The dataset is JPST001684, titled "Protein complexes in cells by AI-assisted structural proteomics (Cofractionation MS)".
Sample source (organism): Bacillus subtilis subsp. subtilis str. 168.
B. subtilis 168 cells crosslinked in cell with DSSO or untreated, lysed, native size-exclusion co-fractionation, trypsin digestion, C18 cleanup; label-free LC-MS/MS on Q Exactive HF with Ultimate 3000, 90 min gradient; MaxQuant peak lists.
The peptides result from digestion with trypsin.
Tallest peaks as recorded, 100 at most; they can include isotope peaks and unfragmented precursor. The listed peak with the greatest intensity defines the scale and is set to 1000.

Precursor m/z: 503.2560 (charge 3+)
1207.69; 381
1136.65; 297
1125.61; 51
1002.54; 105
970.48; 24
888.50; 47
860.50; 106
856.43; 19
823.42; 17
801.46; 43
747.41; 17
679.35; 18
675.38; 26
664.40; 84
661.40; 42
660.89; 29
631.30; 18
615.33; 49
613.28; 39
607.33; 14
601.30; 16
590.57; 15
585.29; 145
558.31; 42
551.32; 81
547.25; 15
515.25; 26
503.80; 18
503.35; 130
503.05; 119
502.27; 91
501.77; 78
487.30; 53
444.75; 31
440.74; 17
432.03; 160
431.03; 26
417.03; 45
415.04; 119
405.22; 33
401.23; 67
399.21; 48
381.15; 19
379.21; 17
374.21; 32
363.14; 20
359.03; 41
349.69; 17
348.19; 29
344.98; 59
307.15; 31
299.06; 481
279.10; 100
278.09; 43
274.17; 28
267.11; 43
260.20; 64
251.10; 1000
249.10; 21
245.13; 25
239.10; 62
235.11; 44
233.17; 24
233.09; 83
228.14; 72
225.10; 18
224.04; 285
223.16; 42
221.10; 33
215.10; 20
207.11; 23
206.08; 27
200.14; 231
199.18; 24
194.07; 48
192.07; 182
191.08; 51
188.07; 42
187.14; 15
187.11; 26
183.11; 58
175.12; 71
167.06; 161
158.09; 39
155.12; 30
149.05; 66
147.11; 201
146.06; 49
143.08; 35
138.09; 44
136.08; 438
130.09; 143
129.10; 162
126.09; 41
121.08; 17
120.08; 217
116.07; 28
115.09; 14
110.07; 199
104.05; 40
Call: DYNINSHLSGFIK (prob. 0.99)
Mods: none
Elemental formula: C68H102N18O21
Monoisotopic mass: 1506.7467 Da
Precursor error: -0.3 ppm
Backbone bonds with an ion: 9 of 12
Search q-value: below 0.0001
Protein: Uncharacterized phosphatase PhoE (phoE, O07617)
Position in protein: 181-193
Protein's organism: Bacillus subtilis
Measured neutral mass: 1506.746 Da
Assignments:
m/z 110.07: H immonium
m/z 120.08: F immonium
m/z 121.08: F immonium isotope
m/z 129.10: y1-H2O
m/z 130.09: y1-NH3
m/z 136.08: Y immonium
m/z 147.11: y1
m/z 251.10: a2
m/z 260.20: y2
m/z 279.10: b2
m/z 401.23: y7 2+
m/z 444.75: y8 2+
m/z 551.32: y5
m/z 558.31: y10 2+
m/z 615.33: y11 2+
m/z 664.40: y6
m/z 801.46: y7
m/z 888.50: y8
m/z 1002.54: y9